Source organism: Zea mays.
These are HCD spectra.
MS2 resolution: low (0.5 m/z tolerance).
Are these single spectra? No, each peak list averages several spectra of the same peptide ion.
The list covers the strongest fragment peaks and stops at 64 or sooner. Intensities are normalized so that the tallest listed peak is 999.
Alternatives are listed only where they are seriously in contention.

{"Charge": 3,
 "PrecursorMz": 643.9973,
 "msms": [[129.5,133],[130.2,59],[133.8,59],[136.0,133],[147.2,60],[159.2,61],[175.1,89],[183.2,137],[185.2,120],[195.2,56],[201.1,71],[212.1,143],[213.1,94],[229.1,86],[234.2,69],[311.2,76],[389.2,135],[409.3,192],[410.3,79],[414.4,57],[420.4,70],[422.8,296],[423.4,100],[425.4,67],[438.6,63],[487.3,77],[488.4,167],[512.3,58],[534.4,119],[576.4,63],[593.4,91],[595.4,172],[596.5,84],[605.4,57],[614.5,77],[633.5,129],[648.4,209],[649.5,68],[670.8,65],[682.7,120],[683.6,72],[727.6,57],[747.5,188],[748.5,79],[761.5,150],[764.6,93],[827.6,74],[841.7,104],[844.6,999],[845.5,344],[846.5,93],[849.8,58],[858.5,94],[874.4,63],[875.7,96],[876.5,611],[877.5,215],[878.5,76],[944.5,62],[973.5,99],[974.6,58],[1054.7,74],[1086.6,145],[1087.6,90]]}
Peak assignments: 147.2 [y1+ +K], 234.2 [y2+ +S], 420.4 [y4+ +SV], 534.4 [y5+ +N], 633.5 [y6+ +V], 747.5 [y7+ +N], 844.6 [y8+ +P], 422.8 [y8++], 1054.7 [y10+ +PL], 389.2 [b3+ +KME], 195.2 [b3++], 488.4 [b4+ +V], 648.4 [b5+ +C[Carbamidomethyl]], 761.5 [b6+ +I], 876.5 [b7+ +D], 973.5 [b8+ +P], 487.3 [b8++], 1086.6 [b9+ +L], 130.2 [y1-NH3+], 576.4 [y11-H2O++], 858.5 [b7-H2O+], 748.5 [y7+ 13C], 845.5 [y8+ 13C], 877.5 [b7+ 13C], 974.6 [b8+ 13C], 1087.6 [b9+ 13C]
Assignment: KMEVC[Carbamidomethyl]IDPLPNVNSVSK, confident
Share of listed intensity explained: 58%; Bonds covered: 13 of 16; Order not fixed by the main ion series: K1-E3, S14-V15